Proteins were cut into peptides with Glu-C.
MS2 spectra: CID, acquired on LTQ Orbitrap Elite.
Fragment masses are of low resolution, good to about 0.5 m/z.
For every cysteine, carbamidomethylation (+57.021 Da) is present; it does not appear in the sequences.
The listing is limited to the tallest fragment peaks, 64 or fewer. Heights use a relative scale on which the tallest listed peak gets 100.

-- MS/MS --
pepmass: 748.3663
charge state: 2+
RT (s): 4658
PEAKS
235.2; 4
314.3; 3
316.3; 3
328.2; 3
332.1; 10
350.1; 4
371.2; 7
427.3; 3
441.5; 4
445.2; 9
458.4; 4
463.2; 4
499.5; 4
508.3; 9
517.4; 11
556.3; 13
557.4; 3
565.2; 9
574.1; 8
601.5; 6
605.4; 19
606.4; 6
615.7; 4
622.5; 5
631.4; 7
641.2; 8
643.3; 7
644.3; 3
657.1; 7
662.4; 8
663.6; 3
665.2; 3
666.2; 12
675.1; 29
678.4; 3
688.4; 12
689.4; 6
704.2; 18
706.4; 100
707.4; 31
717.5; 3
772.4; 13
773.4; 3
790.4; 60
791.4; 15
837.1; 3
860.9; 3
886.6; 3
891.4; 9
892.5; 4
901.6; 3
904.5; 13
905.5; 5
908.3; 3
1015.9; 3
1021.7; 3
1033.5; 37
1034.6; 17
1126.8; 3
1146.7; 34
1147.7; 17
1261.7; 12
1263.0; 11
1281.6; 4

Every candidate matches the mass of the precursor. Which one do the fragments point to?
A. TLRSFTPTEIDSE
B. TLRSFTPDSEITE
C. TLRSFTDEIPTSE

It's A: TLRSFTPTEIDSE.

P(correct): 0.99
Explained peaks: 706.4 (b6) | 790.4 (y7) | 1033.5 (b9) | 1146.7 (b10) | 707.4 (b6+i) | 675.1 (b12^2) | 605.4 (b5) | 1034.6 (b9+i) | 1147.7 (b10+i) | 791.4 (y7+i) | 772.4 (y7-H2O) | 904.5 (b8) | 1261.7 (b11) | 688.4 (b6-H2O) | 517.4 (b9^2) | 332.1 (y3-H2O) | 891.4 (y8) | 445.2 (y4-H2O) | 641.2 (y11^2) | 574.1 (b10^2 or y5-H2O) | 371.2 (b3) | 606.4 (b5+i) | 905.5 (b8+i) | 350.1 (y3) | 892.5 (y8+i) | 463.2 (y4) | 235.2 (y2) | 1281.6 (y11) | 458.4 (b4) | 773.4 (y7-H2O+i) | 678.4 (a6) | 886.6 (b8-H2O)